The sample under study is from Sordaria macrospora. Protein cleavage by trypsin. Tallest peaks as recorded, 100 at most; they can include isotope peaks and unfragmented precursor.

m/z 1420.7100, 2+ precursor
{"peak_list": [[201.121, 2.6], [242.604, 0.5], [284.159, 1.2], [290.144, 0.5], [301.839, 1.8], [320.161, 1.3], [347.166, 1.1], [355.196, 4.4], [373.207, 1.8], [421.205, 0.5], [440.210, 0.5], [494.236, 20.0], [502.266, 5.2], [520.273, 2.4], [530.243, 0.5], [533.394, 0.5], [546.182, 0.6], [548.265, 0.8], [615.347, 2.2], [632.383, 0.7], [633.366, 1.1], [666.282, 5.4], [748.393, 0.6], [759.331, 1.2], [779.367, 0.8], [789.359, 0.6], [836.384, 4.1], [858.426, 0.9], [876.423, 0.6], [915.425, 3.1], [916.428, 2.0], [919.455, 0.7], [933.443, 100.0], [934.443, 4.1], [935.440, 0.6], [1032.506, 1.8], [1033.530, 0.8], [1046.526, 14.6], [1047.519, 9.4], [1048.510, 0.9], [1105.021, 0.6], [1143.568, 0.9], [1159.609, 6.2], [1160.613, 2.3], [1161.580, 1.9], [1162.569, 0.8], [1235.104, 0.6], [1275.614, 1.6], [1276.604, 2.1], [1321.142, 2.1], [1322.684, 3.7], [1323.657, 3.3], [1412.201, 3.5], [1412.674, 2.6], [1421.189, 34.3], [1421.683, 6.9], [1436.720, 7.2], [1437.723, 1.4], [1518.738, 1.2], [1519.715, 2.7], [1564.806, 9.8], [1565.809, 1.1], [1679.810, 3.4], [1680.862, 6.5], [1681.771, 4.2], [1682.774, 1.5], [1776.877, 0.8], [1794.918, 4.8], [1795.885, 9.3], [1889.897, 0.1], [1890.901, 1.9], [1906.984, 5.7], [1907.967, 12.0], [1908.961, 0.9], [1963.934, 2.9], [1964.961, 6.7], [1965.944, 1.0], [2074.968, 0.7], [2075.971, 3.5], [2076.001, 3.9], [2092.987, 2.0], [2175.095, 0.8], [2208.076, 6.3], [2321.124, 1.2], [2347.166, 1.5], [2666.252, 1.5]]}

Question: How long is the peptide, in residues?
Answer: Its length is 26 residues.

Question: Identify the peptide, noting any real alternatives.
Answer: TVTAFIDQGLDDKNYIIPGLGDFGDR, probability 99%

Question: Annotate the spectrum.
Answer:
933.443	y_9
494.236	y_4
1046.526	y_10
1907.967	b_17
1564.806	y_14
1436.720	y_13
1964.961	y_18
2208.076	y_20
1159.609	y_11
666.282	y_6
502.266	b_5-H2O
1794.918	b_16
355.196	b_4-H2O
1681.771	b_15
934.443	y_9 iso1
836.384	y_8
2076.001	y_19-NH3
1322.684	y_12
1412.201	p-NH3++
1679.810	y_15
915.425	y_9-H2O
201.121	b_2
520.273	b_5
1160.613	y_11 iso1
615.347	b_6-H2O
1276.604	b_12
2092.987	y_19
916.428	y_9-H2O iso1
1161.580	b_11
1890.901	y_17-NH3
373.207	b_4
2347.166	b_22
2666.252	b_25
1682.774	b_15 iso1
1437.723	y_13 iso1
320.161	internal TAF
1518.738	b_14
2321.124	y_21
284.159	b_3-H2O
633.366	b_6
1565.809	y_14 iso1
347.166	y_3
1908.961	b_17 iso1
1143.568	b_11-H2O
858.426	b_8-H2O
779.367	y_7
2175.095	b_20
1776.877	b_16-H2O
935.440	y_9 iso2
748.393	b_7
290.144	y_2
440.210	internal PGLGD
1889.897	y_17-H2O

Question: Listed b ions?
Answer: b2, b4, b5, b6, b7, b11, b12, b14, b15, b16, b17, b20, b22 and b25.

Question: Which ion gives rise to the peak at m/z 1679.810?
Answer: The peak at m/z 1679.810 comes from y_15, that is, the last 15 residues (DKNYIIPGLGDFGDR), charge 1+.

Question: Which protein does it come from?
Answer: uracil phosphoribosyltransferase (SMACR_07016, A0A8S8ZFL1), residues 215 to 240.

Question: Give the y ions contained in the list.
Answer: y2, y3, y4, y6, y7, y8, y9, y10, y11, y12, y13, y14, y15, y18, y19, y20 and y21.